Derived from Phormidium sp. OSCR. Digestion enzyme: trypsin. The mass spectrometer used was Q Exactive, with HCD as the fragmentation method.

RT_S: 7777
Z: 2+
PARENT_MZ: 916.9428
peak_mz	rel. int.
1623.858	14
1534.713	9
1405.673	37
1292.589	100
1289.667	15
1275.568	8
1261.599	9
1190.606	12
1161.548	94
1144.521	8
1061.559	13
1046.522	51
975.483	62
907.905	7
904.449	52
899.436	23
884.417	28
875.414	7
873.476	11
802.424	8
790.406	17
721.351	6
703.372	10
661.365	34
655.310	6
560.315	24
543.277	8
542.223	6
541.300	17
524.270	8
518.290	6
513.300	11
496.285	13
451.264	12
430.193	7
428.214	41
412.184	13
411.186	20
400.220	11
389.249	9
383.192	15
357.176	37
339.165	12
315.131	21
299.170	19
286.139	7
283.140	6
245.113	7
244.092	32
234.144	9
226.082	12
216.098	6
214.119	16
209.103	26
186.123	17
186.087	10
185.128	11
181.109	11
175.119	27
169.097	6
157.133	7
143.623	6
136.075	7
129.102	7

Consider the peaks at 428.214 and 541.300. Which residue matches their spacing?
That is a gap of 113.086, so it matches leucine or isoleucine (L/I) (residue mass 113.084).

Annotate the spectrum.
1292.589 -> y12; 1161.548 -> y11; 975.483 -> y9; 904.449 -> y8; 1046.522 -> y10; 428.214 -> b4; 1405.673 -> y13; 357.176 -> internal NEL; 661.365 -> y6; 244.092 -> internal NE; 175.119 -> y1; 560.315 -> y5; 315.131 -> internal ANE; 411.186 -> b4-NH3; 299.170 -> b3; 541.300 -> b5; 790.406 -> y7; 339.165 -> internal NEL-H2O; 226.082 -> internal NE-H2O; 513.300 -> a5; 400.220 -> a4; 185.128 -> b2; 186.087 -> internal AN; 389.249 -> y3; 1534.713 -> y14; 524.270 -> b5-NH3; 1144.521 -> y11-NH3; 1275.568 -> y12-NH3; 157.133 -> a2; 655.310 -> b6-NH3; 216.098 -> internal NT

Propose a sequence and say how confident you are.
{"LANELMDAANETGNTIR": 0.99}

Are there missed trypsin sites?
No, none.

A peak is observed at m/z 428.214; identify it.
m/z 428.214 represents b4, namely the first 4 residues (LANE), charge 1+.

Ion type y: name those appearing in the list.
y1, y3, y5, y6, y7, y8, y9, y10, y11, y12, y13 and y14.